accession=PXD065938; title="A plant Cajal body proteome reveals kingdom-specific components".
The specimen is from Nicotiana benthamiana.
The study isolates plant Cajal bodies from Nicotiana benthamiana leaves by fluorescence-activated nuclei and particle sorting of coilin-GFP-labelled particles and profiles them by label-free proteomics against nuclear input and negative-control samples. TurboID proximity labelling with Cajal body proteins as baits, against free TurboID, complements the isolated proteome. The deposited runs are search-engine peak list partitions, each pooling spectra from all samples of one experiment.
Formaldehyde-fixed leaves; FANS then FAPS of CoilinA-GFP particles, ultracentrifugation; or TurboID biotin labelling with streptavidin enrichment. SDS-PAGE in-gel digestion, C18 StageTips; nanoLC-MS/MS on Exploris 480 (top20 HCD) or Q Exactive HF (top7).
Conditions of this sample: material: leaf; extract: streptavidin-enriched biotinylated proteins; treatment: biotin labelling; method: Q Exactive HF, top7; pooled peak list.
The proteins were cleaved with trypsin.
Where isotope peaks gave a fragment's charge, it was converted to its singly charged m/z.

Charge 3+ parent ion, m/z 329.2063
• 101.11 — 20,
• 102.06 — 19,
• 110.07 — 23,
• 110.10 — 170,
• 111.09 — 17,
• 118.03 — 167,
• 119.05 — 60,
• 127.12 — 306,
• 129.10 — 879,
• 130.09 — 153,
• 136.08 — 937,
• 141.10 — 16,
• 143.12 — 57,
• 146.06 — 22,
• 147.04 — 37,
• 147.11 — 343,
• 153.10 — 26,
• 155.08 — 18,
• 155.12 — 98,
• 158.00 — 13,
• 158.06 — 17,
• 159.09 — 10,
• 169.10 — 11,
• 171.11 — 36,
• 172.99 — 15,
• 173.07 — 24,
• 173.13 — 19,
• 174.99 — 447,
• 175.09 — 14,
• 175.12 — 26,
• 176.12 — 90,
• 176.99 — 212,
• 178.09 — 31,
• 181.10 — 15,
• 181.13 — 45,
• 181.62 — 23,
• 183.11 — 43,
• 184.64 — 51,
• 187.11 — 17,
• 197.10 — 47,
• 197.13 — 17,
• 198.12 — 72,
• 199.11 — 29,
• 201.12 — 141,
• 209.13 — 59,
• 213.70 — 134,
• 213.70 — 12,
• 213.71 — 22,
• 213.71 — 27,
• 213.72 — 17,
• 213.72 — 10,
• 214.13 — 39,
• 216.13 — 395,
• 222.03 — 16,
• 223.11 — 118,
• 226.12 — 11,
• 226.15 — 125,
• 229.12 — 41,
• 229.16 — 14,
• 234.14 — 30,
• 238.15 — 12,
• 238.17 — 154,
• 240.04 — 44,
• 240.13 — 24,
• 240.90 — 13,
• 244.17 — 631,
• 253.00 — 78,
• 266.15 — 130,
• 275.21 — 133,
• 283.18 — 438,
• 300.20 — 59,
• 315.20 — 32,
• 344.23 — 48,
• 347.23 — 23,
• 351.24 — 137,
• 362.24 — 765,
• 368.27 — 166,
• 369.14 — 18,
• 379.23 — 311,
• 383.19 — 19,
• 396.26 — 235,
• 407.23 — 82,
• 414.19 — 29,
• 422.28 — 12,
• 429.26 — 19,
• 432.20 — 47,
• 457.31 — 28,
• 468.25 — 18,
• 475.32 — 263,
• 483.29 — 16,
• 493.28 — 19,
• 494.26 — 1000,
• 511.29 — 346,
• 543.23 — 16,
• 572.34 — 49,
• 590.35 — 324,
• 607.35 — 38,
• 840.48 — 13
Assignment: [Delta:H(2)C(2)]-KAGIDLSKK - 35%; something unlisted - 65%
Observed mass: 984.597 Da
Identified fragments:
* 147.11 = y1
* 275.21 = y2
* 362.24 = y3
* 181.62 = y3 2+
* 475.32 = y4
* 238.17 = y4 2+
* 590.35 = y5
* 155.12 = b1
* 226.15 = b2
* 283.18 = b3
* 396.26 = b4
* 511.29 = b5
* 129.10 = y1-H2O
* 130.09 = y1-NH3
* 344.23 = y3-H2O
* 457.31 = y4-H2O
* 229.16 = y4-H2O 2+
* 572.34 = y5-H2O
* 209.13 = b2-NH3
* 266.15 = b3-NH3
* 379.23 = b4-NH3
* 493.28 = b5-H2O
* 494.26 = b5-NH3
* 607.35 = b6-NH3
* 127.12 = a1
* 368.27 = a4
* 483.29 = a5
* 143.12 = int(GI-CO)
* 171.11 = int(GI)
* 173.13 = int(LS-CO)
* 183.11 = int(LS-H2O)
* 198.12 = int(SK-H2O)
* 201.12 = int(LS)
* 216.13 = int(SK)
* 229.12 = int(ID)
* 101.11 = imm K